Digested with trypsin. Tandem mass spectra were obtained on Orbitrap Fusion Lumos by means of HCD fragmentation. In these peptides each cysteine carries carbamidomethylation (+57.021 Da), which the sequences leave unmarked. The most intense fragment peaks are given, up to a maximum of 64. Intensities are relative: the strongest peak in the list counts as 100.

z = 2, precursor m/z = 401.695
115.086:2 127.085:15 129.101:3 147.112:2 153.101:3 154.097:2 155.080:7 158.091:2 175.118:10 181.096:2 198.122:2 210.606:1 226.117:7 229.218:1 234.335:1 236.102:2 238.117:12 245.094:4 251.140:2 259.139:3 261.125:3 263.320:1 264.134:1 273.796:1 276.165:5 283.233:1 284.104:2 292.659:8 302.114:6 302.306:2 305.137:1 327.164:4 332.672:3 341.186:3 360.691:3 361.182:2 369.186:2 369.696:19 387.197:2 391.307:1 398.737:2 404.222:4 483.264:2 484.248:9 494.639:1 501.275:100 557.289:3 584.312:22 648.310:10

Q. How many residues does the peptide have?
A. A total of 7 residues.

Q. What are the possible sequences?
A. GPM(+15.99)PQTR
Match confidence: 0.99

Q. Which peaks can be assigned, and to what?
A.
  127.085 a2
  155.080 b2
  158.091 y1-NH3
  175.118 y1
  198.122 internal PQ-CO
  226.117 internal PQ
  238.117 b3-CH4SO
  245.094 internal PM(+15.99)
  251.140 y4 2+
  259.139 y2-NH3
  276.165 y2
  284.104 b3-H2O
  302.114 b3
  327.164 internal PQT
  369.696 precursor-CH4SO 2+
  387.197 y3-NH3
  404.222 y3
  483.264 y4-H2O
  484.248 y4-NH3
  501.275 y4
  584.312 y5-CH4SO
  648.310 y5

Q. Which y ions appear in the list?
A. y1, y2, y3, y4 and y5.

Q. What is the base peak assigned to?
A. At m/z 501.275: y4, corresponding to the last 4 residues (PQTR), charge 1+.

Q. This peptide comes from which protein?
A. Elongation factor Tu, mitochondrial (Tufm, Q8BFR5), residues 156 to 162.